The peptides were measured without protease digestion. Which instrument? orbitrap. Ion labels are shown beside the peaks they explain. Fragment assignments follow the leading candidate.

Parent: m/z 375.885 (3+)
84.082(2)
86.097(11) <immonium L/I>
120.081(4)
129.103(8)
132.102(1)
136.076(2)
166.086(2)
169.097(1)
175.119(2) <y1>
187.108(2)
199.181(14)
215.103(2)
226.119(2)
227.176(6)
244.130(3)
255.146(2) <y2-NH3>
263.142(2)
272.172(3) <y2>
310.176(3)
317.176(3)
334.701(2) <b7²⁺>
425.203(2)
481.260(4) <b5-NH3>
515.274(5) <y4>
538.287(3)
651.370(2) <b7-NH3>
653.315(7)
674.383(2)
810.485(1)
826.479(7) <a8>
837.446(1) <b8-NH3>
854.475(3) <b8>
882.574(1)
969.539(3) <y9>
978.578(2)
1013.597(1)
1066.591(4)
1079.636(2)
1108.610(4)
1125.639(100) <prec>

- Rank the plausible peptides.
  RRGAGLGWPR 99%

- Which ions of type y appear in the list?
  y1, y2, y4 and y9.

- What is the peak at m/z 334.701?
  m/z 334.701 is assigned as b7²⁺, that is, the first 7 residues (RRGAGLG), charge 2+.

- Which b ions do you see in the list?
  b7 and b8.

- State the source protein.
  Protein sel-1 homolog 3 (SEL1L3, Q68CR1), residues 3 to 12.